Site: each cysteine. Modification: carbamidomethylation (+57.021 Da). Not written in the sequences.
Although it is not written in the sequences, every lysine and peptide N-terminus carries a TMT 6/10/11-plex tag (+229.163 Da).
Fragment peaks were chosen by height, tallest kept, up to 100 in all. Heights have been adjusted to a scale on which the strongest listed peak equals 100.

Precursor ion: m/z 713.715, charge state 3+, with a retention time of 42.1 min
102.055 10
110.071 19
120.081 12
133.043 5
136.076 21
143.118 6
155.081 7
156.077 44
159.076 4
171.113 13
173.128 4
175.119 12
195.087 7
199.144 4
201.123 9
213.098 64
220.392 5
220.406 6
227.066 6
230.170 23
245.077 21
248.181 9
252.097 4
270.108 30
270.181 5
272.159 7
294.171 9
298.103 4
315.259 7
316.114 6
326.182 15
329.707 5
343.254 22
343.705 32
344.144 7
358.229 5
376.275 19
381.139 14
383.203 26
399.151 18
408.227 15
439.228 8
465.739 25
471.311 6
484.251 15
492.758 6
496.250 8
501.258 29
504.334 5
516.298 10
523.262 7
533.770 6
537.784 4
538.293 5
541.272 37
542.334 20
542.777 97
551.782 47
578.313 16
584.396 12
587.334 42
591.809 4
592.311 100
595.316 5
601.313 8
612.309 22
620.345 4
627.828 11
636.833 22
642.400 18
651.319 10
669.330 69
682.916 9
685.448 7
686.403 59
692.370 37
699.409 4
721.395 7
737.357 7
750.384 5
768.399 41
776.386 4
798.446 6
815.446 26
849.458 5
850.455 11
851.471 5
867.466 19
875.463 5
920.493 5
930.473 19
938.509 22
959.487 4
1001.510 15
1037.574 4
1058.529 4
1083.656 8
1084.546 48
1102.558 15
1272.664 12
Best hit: TGQAVEDATVAVVGAGTGLGH [0.99]
Formula: C88[13C]4H152N25[15N]O32 | Calculated mass: 2138.1171 Da | Bond coverage: 18 of 20 | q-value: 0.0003 | Precursor neutral mass: 2138.123 Da | Order taken from the database: T1-Q3
Ion assignments: 102.06 = imm E | 110.07 = imm H | 143.12 = AV-28 internal | 156.08 = y_1 | 159.08 = GT internal | 171.11 = AV internal | 173.13 = TV-28 internal | 195.09 = y_2-18 | 199.14 = VV internal | 201.12 = TV internal | 213.10 = y_2 | 227.07 = ED-18 internal | 230.17 = tag ion | 245.08 = ED internal | 270.18 = VAV internal | 272.16 = ATV internal | 298.10 = EDA-18 internal | 316.11 = EDA internal | 326.18 = y_3 | 344.14 = VED internal | 383.20 = y_4 | 484.25 = y_5 | 516.30 = b_3 | 523.26 = y_6-18 | 541.27 = y_6 | 587.33 = b_4 | 612.31 = y_7 | 651.32 = y_8-18 | 669.33 = y_8 | 686.40 = b_5 | 750.38 = y_9-18 | 768.40 = y_9 | 815.45 = b_6 | 849.46 = y_10-18 | 867.47 = y_10 | 920.49 = y_11-18 | 930.47 = b_7 | 938.51 = y_11 | 1001.51 = b_8 | 1037.57 = y_12 | 1084.55 = b_9-18 | 1102.56 = b_9 | 1272.66 = b_11

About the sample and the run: Species: Oceanidesulfovibrio marinus. A sulfate-reducing bacterium isolated from deep-sea cold seep sediment was grown in sulfate-reducing medium with different added sulfur sources (sulfate, thiosulfate, sulfite, sulfide) or incubated in situ at a cold seep versus the laboratory, and its proteome was compared by TMT-labelled quantitative proteomics. The runs are high-pH reverse-phase fractions of a pooled TMT-labelled peptide mixture. Peptides were generated by digestion with trypsin. The fragmentation method was HCD, and the measurements were made on Q Exactive Plus.